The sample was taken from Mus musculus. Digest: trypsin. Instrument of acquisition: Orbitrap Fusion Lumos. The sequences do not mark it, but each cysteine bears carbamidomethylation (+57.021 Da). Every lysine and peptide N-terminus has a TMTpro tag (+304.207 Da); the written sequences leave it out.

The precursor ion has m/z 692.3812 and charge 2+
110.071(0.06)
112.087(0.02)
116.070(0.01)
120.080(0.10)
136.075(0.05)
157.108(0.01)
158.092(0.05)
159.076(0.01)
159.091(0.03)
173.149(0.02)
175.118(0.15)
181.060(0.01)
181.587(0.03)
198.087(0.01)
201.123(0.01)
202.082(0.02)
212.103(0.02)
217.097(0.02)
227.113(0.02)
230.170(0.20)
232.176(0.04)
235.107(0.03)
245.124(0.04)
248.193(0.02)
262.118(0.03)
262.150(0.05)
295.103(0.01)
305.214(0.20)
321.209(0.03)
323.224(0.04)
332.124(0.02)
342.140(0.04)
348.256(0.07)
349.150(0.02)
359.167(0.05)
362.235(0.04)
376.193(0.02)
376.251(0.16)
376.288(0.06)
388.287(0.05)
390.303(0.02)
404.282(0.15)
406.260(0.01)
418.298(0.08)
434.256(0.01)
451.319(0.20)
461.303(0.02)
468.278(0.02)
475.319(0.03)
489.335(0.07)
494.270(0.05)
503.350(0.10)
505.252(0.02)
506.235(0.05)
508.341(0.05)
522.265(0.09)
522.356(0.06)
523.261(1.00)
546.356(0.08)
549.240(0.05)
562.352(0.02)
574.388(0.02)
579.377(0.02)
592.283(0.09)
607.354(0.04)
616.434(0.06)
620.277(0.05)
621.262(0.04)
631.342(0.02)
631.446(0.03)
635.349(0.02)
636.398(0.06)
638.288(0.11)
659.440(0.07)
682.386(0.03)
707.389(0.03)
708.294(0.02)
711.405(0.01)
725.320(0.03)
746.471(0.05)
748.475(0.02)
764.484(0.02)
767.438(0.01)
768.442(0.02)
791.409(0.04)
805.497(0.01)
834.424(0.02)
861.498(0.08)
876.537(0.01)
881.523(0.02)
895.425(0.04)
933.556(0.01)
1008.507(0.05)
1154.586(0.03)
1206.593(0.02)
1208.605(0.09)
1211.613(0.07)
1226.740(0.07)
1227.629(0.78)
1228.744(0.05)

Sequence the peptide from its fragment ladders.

For the precursor at m/z 692.3812 in charge state 2+, the neutral mass is 1382.748 Da.

y ladder, starting at 19.018 for water plus a proton, read from the C-terminus:
y1 175.118: +156.100 = R
y2 262.150: +87.032 = S
y3 376.193: +114.043 = N
y4 523.261: +147.068 = F
y5 638.288: +115.027 = maybe D
y6 725.320: +87.032 = S
y8 895.425: +170.105 = perhaps A + V, or G + L/I (order unknown)
y9 1008.507: +113.082 = L/I
The gap from the last y ion to the whole peptide (MH+) is 375.25, which corresponds to A with the terminal +304.21

b ladder, read from the N-terminal end, beginning with a proton (1.007):
b1 376.251: +375.244 = A with the terminal +304.21
b2 489.335: +113.084 = L/I
b3 546.356: +57.021 = G
b4 659.440: +113.084 = L/I
b5 746.471: +87.031 = S
b6 861.498: +115.027 = maybe D

Sequence with mass gaps: ALGLS[115.027]FNSR. L is written for L/I.

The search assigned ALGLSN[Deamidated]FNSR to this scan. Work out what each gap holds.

Gap 115.027 -> N[Deamidated] (115.027)
Its calculated mass is 1382.748 Da, and the precursor gives 1382.748.

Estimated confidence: high
Peak annotations: [(175.118, "y1"), (262.150, "y2"), (376.193, "y3"), (523.261, "y4"), (638.288, "y5"), (725.320, "y6"), (895.425, "y8"), (1008.507, "y9"), (376.251, "b1"), (489.335, "b2"), (546.356, "b3"), (659.440, "b4"), (746.471, "b5"), (861.498, "b6"), (157.108, "y1-H2O"), (158.092, "y1-NH3"), (245.124, "y2-NH3"), (359.167, "y3-NH3"), (505.252, "y4-H2O"), (506.235, "y4-NH3"), (620.277, "y5-H2O"), (621.262, "y5-NH3"), (708.294, "y6-NH3"), (348.256, "a1"), (631.446, "a4"), (349.150, "internal FNS"), (112.087, "immonium R-NH3"), (120.080, "immonium F"), (305.214, "whole tag")]